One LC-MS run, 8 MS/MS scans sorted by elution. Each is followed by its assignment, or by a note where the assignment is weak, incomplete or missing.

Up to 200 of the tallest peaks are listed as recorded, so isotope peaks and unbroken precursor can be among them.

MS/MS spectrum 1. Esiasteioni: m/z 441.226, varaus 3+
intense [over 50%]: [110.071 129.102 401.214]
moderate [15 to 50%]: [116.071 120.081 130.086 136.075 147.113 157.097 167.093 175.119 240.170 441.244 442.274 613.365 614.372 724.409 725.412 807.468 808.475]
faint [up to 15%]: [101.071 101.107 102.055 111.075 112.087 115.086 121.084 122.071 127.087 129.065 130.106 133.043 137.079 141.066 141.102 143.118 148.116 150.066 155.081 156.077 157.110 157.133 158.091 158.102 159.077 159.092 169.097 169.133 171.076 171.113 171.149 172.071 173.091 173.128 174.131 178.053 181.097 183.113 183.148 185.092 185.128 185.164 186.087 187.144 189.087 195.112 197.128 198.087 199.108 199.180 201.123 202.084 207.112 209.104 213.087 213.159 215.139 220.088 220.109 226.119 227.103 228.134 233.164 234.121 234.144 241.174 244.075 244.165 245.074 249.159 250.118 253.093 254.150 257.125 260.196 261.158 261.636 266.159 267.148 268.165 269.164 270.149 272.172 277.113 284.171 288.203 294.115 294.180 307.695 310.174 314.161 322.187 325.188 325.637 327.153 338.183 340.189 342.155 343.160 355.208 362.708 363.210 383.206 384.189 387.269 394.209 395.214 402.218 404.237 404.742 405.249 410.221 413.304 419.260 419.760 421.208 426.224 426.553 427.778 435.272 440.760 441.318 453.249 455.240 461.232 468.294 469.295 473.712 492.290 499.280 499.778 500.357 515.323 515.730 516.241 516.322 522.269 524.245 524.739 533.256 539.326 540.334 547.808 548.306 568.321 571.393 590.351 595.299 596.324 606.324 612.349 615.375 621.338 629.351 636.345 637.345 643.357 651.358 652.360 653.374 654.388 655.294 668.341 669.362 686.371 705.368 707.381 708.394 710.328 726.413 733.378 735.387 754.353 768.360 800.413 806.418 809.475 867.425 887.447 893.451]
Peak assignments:
  175.119 y1 +R
  401.214 y3 +PE
  516.241 y4 +D
  327.153 y5++ +H
  754.353 y6 +T
  867.425 y7 +L
  342.155 b2 +H[Carbamidomethyl]F
  455.240 b3 +I
  568.321 b4 +L
  461.232 b7++ +THD
  157.110 y1-H2O
  158.091 y1-NH3
  383.206 y3-H2O
  384.189 y3-NH3
  651.358 b5-H2O
  167.093 a1
  314.161 a2
  102.055 imm E
  110.071 imm H
  112.087 imm R-NH3
  120.081 imm F
  111.075 imm H 13C
  121.084 imm F 13C
  343.160 b2 13C
  402.218 y3 13C
  652.360 b5-H2O 13C
Possible identities:
1. H[Carbamidomethyl]FILTHDPER 0.45
2. [Carbamidomethyl]-HFILTHDPER 0.20
3. something else 0.35
The peaks do not settle the modification site.

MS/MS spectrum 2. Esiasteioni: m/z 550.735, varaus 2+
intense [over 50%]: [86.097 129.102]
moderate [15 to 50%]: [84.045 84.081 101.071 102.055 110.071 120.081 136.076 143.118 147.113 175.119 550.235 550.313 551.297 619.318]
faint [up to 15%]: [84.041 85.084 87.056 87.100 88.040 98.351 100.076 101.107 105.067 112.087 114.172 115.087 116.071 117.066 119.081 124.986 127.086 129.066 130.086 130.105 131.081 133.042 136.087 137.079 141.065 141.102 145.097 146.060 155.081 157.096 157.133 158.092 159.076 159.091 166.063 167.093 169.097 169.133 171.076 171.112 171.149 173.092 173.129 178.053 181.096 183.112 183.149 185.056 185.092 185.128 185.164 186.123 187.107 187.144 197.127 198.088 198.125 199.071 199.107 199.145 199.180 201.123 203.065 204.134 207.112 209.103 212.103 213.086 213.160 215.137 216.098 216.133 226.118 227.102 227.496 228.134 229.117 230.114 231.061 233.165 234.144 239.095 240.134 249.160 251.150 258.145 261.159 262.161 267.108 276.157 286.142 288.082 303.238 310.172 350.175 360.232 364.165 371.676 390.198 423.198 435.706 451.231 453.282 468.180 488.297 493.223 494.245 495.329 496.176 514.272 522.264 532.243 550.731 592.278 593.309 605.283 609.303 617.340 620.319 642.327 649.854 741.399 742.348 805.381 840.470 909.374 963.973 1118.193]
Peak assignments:
  147.113 y1 +K
  276.157 y2 +E
  390.198 y3 +N
  605.283 y5 +SQ
  742.348 y6 +H
  371.676 y6++
  435.706 y8++ +GA
  493.223 y9++ +D
  231.061 b2 +DD
  288.082 b3 +G
  496.176 b5 +AH
  129.102 y1-H2O
  130.086 y1-NH3
  258.145 y2-H2O
  88.040 a1
  203.065 a2
  468.180 a5
  550.731 precursor++
  84.045 imm E-H2O
  84.081 imm K-NH3
  87.056 imm N
  101.071 imm Q
  101.107 imm K
  102.055 imm E
  110.071 imm H
  85.084 imm K-NH3 13C
  130.105 y1-H2O 13C
Possible identities:
1. DDGAHSQNEK 0.90
Formula: C42H65N15O20; Calculated monoisotopic mass: 1099.4530 Da; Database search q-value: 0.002; Organism: Homo sapiens

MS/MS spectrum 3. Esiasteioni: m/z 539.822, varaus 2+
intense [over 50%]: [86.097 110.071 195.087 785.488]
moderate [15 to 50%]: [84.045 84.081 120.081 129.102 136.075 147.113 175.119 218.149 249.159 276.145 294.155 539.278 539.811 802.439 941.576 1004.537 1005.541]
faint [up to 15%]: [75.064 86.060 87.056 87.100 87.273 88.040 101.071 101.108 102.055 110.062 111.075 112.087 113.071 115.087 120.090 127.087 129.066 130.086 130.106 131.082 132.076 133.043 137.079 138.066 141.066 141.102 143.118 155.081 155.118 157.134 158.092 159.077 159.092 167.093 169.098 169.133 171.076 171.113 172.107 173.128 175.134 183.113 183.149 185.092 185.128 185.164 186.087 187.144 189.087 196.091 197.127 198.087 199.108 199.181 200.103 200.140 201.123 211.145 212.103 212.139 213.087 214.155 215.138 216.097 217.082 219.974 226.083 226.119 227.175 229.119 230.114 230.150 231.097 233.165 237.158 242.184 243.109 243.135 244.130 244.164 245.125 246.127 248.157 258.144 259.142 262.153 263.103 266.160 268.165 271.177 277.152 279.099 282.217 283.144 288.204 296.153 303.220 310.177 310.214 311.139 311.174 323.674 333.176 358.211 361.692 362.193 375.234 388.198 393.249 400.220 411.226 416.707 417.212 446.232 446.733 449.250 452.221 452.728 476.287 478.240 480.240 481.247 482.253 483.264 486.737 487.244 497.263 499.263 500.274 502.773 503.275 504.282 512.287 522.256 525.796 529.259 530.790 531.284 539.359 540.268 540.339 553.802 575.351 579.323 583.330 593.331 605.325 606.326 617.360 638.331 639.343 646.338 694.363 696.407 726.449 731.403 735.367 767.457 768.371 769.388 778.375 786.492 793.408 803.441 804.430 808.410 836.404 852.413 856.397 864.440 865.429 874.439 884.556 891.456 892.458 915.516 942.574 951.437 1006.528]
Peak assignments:
  175.119 y1 +R
  262.153 y2 +S
  375.234 y3 +I
  476.287 y4 +T
  575.351 y5 +V
  785.488 y7 +PL
  393.249 y7++
  884.556 y8 +V
  941.576 y9 +G
  195.087 b2 +HG
  294.155 b3 +V
  158.092 y1-NH3
  245.125 y2-NH3
  358.211 y3-NH3
  276.145 b3-H2O
  167.093 a2
  266.160 a3
  310.214 int VPL
  86.097 imm L/I
  110.071 imm H
  112.087 imm R-NH3
  87.100 imm L/I 13C
  111.075 imm H 13C
  196.091 b2 13C
  786.492 y7 13C
  942.574 y9 13C
Possible identities:
1. HGVPLVTISR 0.99
Formula: C48H83N15O13; Calculated monoisotopic mass: 1077.6295 Da; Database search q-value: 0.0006

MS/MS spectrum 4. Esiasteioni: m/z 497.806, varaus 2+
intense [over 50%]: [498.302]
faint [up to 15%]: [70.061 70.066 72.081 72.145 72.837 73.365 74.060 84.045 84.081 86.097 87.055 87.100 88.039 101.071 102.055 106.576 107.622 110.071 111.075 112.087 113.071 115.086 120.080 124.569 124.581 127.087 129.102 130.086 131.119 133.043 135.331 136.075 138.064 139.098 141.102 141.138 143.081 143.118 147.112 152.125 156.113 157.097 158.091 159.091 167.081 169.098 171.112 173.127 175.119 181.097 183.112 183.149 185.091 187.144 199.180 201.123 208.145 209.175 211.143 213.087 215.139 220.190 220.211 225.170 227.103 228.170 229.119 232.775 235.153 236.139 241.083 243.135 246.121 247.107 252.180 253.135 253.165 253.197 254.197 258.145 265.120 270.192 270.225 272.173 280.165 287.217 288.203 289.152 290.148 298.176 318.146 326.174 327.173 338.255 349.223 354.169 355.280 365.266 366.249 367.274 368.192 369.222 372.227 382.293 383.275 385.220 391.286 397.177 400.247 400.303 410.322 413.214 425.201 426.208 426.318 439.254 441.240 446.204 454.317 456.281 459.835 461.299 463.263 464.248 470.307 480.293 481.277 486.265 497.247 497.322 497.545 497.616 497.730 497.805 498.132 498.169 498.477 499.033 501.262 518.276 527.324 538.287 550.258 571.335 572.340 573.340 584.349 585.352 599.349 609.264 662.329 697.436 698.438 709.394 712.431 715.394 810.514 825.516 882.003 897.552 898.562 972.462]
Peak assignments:
  175.119 y1 +R
  584.349 y5
  697.436 y6 +I
  349.223 y6++
  810.514 y7 +L
  897.552 y8 +S
  185.091 b2 +PS
  298.176 b3 +L
  158.091 y1-NH3
  167.081 b2-H2O
  280.165 b3-H2O
  157.097 a2
  497.805 precursor++
  70.066 imm P
  84.081 imm K-NH3
  86.097 imm L/I
  112.087 imm R-NH3
  87.100 imm L/I 13C
  585.352 y5 13C
  698.438 y6 13C
  898.562 y8 13C
Possible identities:
1. PSLIPPSKR 0.55
2. something else 0.45

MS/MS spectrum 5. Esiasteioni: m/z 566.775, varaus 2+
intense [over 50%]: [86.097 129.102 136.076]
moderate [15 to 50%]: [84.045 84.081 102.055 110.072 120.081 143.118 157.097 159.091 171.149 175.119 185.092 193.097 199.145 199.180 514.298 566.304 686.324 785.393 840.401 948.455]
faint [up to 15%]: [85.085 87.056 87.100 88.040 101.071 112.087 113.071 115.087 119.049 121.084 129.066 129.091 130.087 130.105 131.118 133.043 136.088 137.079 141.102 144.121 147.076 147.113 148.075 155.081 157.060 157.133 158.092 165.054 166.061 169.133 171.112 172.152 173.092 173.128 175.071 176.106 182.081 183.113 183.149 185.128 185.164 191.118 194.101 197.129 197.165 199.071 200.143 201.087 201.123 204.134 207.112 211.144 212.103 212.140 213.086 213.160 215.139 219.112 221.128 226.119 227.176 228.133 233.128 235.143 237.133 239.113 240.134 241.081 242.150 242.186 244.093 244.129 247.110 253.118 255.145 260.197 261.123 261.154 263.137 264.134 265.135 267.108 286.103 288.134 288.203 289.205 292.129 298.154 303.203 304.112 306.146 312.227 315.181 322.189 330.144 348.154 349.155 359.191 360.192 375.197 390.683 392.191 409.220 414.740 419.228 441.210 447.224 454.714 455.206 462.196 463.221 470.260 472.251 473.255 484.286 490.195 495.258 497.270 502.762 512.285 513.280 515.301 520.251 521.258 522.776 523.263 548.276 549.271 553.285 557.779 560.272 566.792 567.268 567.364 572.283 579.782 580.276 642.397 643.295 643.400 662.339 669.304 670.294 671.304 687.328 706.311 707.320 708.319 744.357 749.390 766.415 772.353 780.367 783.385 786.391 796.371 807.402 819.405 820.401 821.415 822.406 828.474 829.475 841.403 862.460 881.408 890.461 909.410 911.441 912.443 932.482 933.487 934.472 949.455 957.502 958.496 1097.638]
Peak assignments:
  175.119 y1 +R
  322.189 y2 +F
  409.220 y3 +S
  572.283 y4 +Y
  686.324 y5 +N
  785.393 y6 +V
  948.455 y7 +Y
  523.263 y8++ +P
  185.092 b2 +SP
  348.154 b3 +Y
  447.224 b4 +V
  158.092 y1-NH3
  392.191 y3-NH3
  669.304 y5-NH3
  330.144 b3-H2O
  706.311 b6-H2O
  157.097 a2
  419.228 a4
  360.192 int PYV
  87.056 imm N
  112.087 imm R-NH3
  120.081 imm F
  136.076 imm Y
  121.084 imm F 13C
  137.079 imm Y 13C
  349.155 b3 13C
  687.328 y5 13C
  786.391 y6 13C
  949.455 y7 13C
Possible identities:
1. SPYVNYSFR 0.99
Formula: C53H73N13O15; Calculated monoisotopic mass: 1131.5349 Da; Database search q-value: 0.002; Organism: Homo sapiens

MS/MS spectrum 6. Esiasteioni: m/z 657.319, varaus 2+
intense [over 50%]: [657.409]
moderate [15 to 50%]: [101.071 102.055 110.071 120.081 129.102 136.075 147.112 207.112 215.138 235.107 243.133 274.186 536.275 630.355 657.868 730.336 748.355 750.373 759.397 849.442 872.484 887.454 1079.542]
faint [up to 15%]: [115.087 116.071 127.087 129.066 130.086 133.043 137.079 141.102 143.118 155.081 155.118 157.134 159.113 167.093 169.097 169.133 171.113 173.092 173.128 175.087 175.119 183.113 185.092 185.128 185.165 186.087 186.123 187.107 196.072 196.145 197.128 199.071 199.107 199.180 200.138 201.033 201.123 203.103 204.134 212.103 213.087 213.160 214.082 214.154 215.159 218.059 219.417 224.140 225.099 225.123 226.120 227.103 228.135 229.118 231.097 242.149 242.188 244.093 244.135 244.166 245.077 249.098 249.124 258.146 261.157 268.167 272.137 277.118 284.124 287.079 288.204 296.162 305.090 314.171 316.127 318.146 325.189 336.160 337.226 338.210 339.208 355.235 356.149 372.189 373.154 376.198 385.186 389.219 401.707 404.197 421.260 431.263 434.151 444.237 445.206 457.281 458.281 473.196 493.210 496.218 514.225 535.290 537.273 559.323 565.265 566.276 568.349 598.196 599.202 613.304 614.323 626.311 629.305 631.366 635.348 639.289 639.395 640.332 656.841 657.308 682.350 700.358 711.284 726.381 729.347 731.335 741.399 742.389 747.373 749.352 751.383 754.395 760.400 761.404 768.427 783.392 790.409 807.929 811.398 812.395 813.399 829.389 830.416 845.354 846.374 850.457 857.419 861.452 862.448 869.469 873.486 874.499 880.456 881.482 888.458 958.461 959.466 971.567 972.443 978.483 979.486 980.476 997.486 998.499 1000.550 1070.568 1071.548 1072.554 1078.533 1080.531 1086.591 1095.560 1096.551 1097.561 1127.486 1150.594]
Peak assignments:
  175.119 y1 +R
  274.186 y2 +V
  421.260 y3 +F
  536.275 y4 +D
  635.348 y5 +V
  750.373 y6 +D
  849.442 y7 +V
  978.483 y8 +E
  1079.542 y9 +T
  235.107 b2 +YA
  336.160 b3 +T
  318.146 b3-H2O
  207.112 a2
  314.171 int VDV
  102.055 imm E
  120.081 imm F
  136.075 imm Y
  137.079 imm Y 13C
  751.383 y6 13C
  979.486 y8 13C
Possible identities:
1. YATEVDVDFVR 0.99
Formula: C59H88N14O20; Calculated monoisotopic mass: 1312.6299 Da; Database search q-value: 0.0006

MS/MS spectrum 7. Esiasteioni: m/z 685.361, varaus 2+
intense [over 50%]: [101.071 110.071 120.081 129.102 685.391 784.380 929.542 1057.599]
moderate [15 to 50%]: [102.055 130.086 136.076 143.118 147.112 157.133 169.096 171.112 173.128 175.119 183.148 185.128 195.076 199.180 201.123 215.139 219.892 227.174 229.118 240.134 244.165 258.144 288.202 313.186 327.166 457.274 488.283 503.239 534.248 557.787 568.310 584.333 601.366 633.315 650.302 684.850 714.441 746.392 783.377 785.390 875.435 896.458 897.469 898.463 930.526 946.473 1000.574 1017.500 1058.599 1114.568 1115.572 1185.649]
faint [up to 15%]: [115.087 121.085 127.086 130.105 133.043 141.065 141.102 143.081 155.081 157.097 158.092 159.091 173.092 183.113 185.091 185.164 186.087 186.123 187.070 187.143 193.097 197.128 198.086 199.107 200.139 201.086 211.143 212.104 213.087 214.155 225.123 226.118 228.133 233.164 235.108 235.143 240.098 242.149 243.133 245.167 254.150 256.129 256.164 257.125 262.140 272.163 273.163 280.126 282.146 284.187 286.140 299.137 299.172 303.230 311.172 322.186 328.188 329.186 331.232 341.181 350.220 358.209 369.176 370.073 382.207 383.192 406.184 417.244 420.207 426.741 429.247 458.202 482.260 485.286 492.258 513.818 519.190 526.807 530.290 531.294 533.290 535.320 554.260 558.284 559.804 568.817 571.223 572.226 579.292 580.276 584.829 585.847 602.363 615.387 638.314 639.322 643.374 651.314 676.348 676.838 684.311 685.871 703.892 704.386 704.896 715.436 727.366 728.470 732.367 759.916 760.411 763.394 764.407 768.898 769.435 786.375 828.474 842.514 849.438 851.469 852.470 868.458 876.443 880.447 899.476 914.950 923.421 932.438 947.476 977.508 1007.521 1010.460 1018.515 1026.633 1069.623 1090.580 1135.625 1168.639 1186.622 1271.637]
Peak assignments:
  175.119 y1 +R
  406.184 y3 +AC[Carbamidomethyl]
  534.248 y4 +Q
  633.315 y5 +V
  746.392 y6 +L
  875.435 y7 +E
  946.473 y8 +A
  1017.500 y9 +A
  1114.568 y10 +P
  557.787 y10++
  143.081 b2 +AA
  256.164 b3 +L
  158.092 y1-NH3
  115.087 a2
  676.348 precursor-H2O++
  101.071 imm Q
  102.055 imm E
  133.043 imm C(cam)
  558.284 y10++ 13C
  876.443 y7 13C
  947.476 y8 13C
  1115.572 y10 13C
Possible identities:
1. AALPAAELVQAC[Carbamidomethyl]R 0.90
Formula: C58H100N18O18S; Calculated monoisotopic mass: 1368.7184 Da; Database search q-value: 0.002; Organism: Homo sapiens

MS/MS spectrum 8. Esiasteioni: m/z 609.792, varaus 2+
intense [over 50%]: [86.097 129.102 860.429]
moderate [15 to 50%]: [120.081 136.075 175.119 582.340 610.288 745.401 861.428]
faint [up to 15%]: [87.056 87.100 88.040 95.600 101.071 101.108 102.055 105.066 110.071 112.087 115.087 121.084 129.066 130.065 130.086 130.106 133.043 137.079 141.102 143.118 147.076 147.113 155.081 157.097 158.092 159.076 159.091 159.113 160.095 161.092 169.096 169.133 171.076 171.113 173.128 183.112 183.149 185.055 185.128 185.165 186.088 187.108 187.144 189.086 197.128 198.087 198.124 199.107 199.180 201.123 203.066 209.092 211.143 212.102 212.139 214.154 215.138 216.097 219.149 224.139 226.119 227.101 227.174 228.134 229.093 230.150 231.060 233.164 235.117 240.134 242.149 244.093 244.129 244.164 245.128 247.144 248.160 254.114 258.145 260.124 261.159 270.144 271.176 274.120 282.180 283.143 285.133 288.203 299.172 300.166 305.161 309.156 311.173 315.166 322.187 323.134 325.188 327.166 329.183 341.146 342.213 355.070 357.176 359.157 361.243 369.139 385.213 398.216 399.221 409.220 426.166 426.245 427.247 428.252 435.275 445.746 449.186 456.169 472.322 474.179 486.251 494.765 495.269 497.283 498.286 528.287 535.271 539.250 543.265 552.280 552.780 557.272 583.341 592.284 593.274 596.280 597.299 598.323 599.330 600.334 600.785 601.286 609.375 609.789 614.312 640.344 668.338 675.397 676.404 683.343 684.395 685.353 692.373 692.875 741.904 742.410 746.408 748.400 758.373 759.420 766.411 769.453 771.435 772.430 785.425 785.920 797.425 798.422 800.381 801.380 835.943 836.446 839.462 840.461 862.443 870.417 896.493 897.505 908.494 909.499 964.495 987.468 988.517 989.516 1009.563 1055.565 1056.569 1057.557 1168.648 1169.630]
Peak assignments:
  175.119 y1 +R
  322.187 y2 +F
  435.275 y3 +L
  582.340 y4 +F
  745.401 y5 +Y
  860.429 y6 +D
  988.517 y7 +K
  494.765 y7++
  552.280 y8++ +D
  231.060 b2 +DD
  359.157 b3 +K
  474.179 b4 +D
  158.092 y1-NH3
  305.161 y2-NH3
  486.251 y7-NH3++
  341.146 b3-H2O
  456.169 b4-H2O
  88.040 a1
  203.066 a2
  600.785 precursor-H2O++
  609.789 precursor++
  233.164 int FL-CO
  244.129 int DK
  261.159 int FL
  426.166 int DYF
  539.250 int DYFL
  86.097 imm L/I
  101.108 imm K
  112.087 imm R-NH3
  120.081 imm F
  136.075 imm Y
  87.100 imm L/I 13C
  121.084 imm F 13C
  137.079 imm Y 13C
  495.269 y7++ 13C
  552.780 y8++ 13C
  583.341 y4 13C
  601.286 precursor-H2O++ 13C
  746.408 y5 13C
  861.428 y6 13C
  989.516 y7 13C
Possible identities:
1. DDKDYFLFR 0.99
Formula: C57H79N13O17; Calculated monoisotopic mass: 1217.5717 Da; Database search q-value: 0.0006; Organism: Homo sapiens

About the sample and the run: This one is from Homo sapiens. Recorded for this sample: material: medulla oblongata; clinical group: normal. Proteins were cut into peptides with trypsin. The mass spectrometer used was Q Exactive HF, with HCD as the fragmentation method.